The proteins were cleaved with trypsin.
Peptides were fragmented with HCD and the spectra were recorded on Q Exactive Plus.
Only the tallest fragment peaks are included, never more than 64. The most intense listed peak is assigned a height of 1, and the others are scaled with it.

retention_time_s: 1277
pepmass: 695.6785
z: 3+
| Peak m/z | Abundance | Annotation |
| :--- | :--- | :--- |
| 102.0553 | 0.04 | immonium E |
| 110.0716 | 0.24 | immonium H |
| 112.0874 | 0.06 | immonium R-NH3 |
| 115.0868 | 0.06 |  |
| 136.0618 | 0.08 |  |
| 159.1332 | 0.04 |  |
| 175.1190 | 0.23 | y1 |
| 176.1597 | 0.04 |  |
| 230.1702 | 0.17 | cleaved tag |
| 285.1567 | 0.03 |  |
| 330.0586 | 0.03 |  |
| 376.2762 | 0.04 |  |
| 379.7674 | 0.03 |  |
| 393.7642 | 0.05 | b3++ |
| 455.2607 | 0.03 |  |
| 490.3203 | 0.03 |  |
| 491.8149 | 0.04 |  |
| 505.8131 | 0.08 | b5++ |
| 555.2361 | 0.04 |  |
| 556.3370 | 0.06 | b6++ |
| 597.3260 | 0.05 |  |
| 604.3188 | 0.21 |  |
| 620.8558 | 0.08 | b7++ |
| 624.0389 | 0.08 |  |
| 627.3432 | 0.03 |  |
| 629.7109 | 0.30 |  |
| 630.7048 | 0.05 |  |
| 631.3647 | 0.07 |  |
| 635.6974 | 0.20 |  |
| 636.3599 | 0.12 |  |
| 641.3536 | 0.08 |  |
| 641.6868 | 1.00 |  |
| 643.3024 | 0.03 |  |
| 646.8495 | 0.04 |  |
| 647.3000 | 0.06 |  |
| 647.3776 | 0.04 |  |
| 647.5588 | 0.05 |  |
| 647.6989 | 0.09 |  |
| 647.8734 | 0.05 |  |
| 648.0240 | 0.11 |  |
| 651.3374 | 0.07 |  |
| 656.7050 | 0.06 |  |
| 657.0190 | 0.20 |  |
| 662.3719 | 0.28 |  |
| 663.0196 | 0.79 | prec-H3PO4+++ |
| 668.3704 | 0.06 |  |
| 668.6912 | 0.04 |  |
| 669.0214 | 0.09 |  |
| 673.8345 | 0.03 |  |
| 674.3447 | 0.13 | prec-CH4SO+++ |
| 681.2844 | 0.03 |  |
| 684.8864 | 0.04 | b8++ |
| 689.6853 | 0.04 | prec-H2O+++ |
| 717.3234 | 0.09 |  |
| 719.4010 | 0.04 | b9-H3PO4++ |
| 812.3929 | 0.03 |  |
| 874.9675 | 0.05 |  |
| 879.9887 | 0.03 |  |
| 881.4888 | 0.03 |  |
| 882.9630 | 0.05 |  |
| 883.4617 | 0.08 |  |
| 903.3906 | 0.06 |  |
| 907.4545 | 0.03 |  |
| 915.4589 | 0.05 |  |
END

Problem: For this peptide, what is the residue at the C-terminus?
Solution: R (arginine).

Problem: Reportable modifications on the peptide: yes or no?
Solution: Yes, the peptide has a TMT 6/10/11-plex tag on the N-terminus, a TMT 6/10/11-plex tag on K1, phosphorylation on S9 and oxidation on M10.

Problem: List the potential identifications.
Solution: [TMT6plex]-K[TMT6plex]AQSHTEQS[Phospho]M[Oxidation]VER
Certainty: very high, 99%
Next best: n/a

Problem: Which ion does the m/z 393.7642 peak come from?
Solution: m/z 393.7642, ion b3++, the first 3 residues (KAQ), charge 2+.

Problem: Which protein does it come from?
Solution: NEDD4-binding protein 1 (N4bp1, Q6A037), residues 428 to 440.

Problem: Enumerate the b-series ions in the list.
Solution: b3, b5, b6, b7 and b8.

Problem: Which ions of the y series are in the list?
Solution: y1.